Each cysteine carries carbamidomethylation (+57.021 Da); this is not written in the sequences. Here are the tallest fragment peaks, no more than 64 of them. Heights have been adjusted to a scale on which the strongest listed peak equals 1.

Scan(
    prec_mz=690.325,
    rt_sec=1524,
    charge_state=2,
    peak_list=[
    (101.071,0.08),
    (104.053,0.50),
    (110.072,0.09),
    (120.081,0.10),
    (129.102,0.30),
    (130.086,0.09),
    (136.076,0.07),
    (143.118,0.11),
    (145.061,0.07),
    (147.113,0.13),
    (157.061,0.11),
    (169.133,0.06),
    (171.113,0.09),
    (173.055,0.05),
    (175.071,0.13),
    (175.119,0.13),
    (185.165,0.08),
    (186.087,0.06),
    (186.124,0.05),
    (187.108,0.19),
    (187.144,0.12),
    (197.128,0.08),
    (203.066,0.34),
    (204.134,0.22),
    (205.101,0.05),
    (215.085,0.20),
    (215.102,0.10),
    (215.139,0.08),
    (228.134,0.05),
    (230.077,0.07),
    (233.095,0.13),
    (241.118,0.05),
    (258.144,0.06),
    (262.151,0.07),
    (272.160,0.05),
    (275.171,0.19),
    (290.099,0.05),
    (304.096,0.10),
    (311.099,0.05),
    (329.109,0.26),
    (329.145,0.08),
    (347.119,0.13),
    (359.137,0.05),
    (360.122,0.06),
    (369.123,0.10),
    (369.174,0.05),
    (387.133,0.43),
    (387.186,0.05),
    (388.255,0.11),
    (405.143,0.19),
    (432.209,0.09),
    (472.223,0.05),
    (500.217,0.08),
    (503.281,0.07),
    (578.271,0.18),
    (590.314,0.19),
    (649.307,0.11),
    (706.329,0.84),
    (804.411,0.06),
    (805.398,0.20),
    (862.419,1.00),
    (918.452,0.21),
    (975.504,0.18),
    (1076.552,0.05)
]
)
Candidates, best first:
1) GDMTIGVGAGQMSR (confidence 99%)
Modified residues: none
Molecular formula: C54H94N18O20S2
Matched intensity: 56%
Order taken from the database: G1-D2, G10-M12
Ions assigned: 175.119 [y1 +R]; 262.151 [y2 +S]; 578.271 [y5 +GQM]; 649.307 [y6 +A]; 706.329 [y7 +G]; 805.398 [y8 +V]; 862.419 [y9 +G]; 975.504 [y10 +I]; 1076.552 [y11 +T]; 173.055 [b2 +GD]; 304.096 [b3 +M]; 405.143 [b4 +T]; 387.133 [b4-H2O]; 500.217 [b5-H2O]; 145.061 [a2]; 143.118 [internal IG-CO]; 171.113 [internal IG]; 186.087 [internal GQ]; 187.144 [internal TI-CO]; 197.128 [internal TI-H2O]; 205.101 [internal MT-CO]; 215.085 [internal MT-H2O]; 215.139 [internal TI]; 228.134 [internal VGA]; 233.095 [internal MT]; 272.160 [internal TIG]; 101.071 [imm. Q]; 104.053 [imm. M]
Likely co-fragmented peptide: SDSGINDVSDLAGK [z=2] - 147.113 [y1]; 203.066 [b2]; 204.134 [y2]; 275.171 [y3]; 290.099 [b3]; 347.119 [b4]; 388.255 [y4]; 503.281 [y5]; 590.314 [y6]; 804.411 [y8]; 918.452 [y9]

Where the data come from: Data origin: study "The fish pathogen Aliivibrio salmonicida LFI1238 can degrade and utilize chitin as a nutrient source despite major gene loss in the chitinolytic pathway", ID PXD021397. The material is from Aliivibrio salmonicida LFI1238. The proteins were cleaved with trypsin. Precursors were fragmented using HCD; instrument: Q Exactive.